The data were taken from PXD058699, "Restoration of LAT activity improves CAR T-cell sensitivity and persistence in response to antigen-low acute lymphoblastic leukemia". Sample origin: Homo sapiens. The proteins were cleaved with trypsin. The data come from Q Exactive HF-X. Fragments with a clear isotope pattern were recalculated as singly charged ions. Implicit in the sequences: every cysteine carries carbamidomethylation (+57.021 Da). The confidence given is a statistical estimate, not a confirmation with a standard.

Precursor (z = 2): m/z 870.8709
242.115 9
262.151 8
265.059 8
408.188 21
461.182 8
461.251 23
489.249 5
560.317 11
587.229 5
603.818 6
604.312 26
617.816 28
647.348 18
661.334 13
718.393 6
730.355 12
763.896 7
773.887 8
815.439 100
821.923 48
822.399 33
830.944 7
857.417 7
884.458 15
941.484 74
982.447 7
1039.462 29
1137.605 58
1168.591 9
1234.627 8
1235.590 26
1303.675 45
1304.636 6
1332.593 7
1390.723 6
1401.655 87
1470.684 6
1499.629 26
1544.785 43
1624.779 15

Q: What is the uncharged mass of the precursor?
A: It is 1739.727 Da, since (m/z − 1.00728) × 2 gives that value.

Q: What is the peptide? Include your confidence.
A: GPSPS[Phospho]PVGS[Phospho]PASVAQSR
Chance of being right: 98%

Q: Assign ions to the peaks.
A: y8 = 815.439; y14-H3PO4 = 1401.655; y10-H3PO4 = 941.484; y12-H3PO4 = 1137.605; y10 = 1039.462; y12 = 1235.590; y14 = 1499.629; b7-H3PO4 = 604.312; y4 = 461.251; b5-H3PO4 = 408.188; y6 = 647.348; y9-H3PO4 = 884.458; b8-H3PO4 = 661.334; y5 = 560.317; b3 = 242.115; internal PS[Phospho] = 265.059; internal PS[Phospho]PV = 461.182; y2 = 262.151; y9 = 982.447; y7 = 718.393

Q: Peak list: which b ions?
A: b3.

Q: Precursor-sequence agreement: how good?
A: Theory gives m/z 870.8713; the error is then -0.5 ppm.

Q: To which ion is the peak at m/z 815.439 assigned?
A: That's y8 at m/z 815.439, in other words the last 8 residues (PASVAQSR), charge 1+.

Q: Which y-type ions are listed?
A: y2, y4, y5, y6, y7, y8, y9, y10, y12 and y14.